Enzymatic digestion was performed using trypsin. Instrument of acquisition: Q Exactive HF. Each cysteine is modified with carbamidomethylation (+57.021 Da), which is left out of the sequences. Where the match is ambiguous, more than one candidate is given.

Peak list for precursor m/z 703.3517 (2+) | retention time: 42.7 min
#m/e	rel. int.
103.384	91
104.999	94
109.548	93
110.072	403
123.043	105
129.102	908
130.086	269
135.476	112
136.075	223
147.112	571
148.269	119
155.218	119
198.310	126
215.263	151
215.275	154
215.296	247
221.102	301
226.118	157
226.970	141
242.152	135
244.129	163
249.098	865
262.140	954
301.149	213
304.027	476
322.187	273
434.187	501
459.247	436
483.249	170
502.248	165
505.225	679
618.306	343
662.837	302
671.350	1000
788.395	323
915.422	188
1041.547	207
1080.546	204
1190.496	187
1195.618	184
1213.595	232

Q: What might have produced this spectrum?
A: KGDM(+15.99)VQIIAGDDK
Assignment confidence: high

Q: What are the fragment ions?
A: y1-H2O (129.102) | y1-NH3 (130.086) | y1 (147.112) | y2-H2O (244.129) | y2 (262.140) | b3 (301.149) | y4 (434.187) | y5 (505.225) | y6 (618.306) | precursor-CH4SO 2+ (671.350) | b7 (788.395) | y12-CH4SO (1213.595)

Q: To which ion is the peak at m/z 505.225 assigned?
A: That's y5 at m/z 505.225, in other words the last 5 residues (AGDDK), charge 1+.

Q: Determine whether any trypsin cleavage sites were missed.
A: Yes; the enzyme missed 1, after K1.

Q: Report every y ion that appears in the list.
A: y1, y2, y4, y5 and y6.